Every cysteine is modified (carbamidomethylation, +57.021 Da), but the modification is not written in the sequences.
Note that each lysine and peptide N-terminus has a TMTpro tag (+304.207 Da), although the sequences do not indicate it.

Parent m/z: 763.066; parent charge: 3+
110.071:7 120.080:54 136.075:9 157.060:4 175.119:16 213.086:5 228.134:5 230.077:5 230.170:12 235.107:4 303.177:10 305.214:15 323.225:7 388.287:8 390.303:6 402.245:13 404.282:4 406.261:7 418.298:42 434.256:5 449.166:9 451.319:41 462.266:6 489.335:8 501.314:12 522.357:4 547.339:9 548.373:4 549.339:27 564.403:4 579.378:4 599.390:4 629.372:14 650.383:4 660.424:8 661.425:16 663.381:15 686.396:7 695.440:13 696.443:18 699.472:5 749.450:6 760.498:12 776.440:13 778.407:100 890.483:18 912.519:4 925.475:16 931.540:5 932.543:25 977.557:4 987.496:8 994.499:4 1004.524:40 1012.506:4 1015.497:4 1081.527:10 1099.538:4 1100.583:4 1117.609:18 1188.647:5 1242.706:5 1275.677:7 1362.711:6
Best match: LMNDFSSALNNFQVVQR
Reliability: 0.99
Modifications: only the fixed ones | Elemental formula: C94[13C]7H160N26[15N]2O30S | Explained intensity: 63% | From protein: Syntaxin-12 (Stx12, Q9ER00) | Taxon: Mus musculus | Neutral mass: 2286.176 Da | Order not fixed by the main ion series: none
Peak annotations:
175.119  y1 +R
303.177  y2 +Q
402.245  y3 +V
501.314  y4 +V
629.372  y5 +Q
776.440  y6 +F
890.483  y7 +N
1004.524  y8 +N
1117.609  y9 +L
1188.647  y10 +A
1275.677  y11 +S
1362.711  y12 +S
418.298  b1 +L
549.339  b2 +M
663.381  b3 +N
778.407  b4 +D
925.475  b5 +F
1012.506  b6 +S
1099.538  b7 +S
987.496  y8-NH3
1100.583  y9-NH3
994.499  b6-H2O
1081.527  b7-H2O
390.303  a1
228.134  LN internal
230.077  ND internal
235.107  FS internal
120.080  Imm-F
305.214  tag ion

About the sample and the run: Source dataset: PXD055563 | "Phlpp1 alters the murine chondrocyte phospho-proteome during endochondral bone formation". The material is from Mus musculus. The peptides come from proteins digested with trypsin. The instrument in this experiment was Orbitrap Fusion Lumos.